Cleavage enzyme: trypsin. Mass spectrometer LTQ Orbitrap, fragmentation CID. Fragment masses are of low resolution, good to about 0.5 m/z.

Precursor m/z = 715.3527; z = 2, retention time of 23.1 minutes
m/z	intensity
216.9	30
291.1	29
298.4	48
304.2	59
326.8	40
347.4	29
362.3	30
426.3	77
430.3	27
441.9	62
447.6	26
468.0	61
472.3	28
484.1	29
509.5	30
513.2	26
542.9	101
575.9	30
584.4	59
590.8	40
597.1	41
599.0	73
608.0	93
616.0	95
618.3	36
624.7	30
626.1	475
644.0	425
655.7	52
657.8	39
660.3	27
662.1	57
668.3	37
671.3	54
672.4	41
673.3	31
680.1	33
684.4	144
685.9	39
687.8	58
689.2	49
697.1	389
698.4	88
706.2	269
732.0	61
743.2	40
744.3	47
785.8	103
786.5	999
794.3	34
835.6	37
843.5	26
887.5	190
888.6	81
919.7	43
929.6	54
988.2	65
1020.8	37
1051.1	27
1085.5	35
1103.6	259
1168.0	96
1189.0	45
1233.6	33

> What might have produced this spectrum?
  YYDTTPAGSIVSR, probability 0.99

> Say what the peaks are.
{"b3": 441.9, "b4": 542.9, "a5": 616.0, "y6": 618.3, "b5-H2O": 626.1, "b5": 644.0, "y7-H2O": 671.3, "y7": 689.2, "precursor-H2O^2": 706.2, "y8": 786.5, "y9": 887.5, "y9 13C": 888.6, "y10": 988.2, "y11": 1103.6}

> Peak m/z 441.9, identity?
Identity of m/z 441.9: b3 - the first 3 residues (YYD), charge 1+.

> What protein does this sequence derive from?
ATP-binding cassette subfamily B protein (C8U37_10918, A0A2T5IK98), residues 123 to 135.

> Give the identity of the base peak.
You are looking at y8 at m/z 786.5, which corresponds to the last 8 residues (PAGSIVSR), charge 1+.

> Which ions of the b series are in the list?
b3, b4 and b5.